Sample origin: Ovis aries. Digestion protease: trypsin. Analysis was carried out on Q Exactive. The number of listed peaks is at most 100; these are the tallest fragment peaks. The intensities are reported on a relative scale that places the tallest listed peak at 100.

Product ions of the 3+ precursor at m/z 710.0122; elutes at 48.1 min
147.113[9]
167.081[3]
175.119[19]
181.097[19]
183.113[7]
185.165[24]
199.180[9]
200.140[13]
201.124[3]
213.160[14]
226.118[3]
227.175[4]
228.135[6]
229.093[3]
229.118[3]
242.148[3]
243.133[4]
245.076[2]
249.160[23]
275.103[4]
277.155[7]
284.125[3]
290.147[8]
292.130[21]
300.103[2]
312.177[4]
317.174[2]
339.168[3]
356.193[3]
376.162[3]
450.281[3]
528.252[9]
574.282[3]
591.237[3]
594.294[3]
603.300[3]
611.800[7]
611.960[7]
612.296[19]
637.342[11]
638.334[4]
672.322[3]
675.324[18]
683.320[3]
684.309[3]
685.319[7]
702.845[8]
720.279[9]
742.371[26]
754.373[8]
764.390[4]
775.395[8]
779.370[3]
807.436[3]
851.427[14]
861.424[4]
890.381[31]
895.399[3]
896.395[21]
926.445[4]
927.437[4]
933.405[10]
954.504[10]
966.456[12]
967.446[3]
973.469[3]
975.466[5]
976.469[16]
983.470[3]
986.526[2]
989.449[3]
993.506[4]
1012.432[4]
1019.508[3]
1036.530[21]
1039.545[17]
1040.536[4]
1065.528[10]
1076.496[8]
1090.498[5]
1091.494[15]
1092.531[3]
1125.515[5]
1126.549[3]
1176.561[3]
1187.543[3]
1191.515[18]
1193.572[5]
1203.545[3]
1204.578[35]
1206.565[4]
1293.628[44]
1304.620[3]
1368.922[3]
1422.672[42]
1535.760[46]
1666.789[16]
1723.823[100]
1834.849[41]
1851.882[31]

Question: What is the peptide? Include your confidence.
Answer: YLQGMLEAGEGGERPGPGGPR
Match confidence: 99%

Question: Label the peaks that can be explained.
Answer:
m/z 175.119: y1
m/z 242.148: LQ internal
m/z 243.133: LE internal
m/z 249.160: a2
m/z 277.155: b2
m/z 574.282: y12-H2O++
m/z 611.800: y13++
m/z 637.342: y7
m/z 926.445: y19++
m/z 1019.508: y11-NH3
m/z 1036.530: y11
m/z 1204.578: y13-H2O
m/z 1293.628: y14
m/z 1422.672: y15
m/z 1535.760: y16
m/z 1666.789: y17
m/z 1723.823: y18
m/z 1834.849: y19-NH3
m/z 1851.882: y19
Probably co-isolated: ILDSVGIEADDDR/2 at m/z 709.34, with b2 227.175, y2 290.147, y5 591.237, y6 720.279, y8 890.381, y9 989.449, y11 1191.515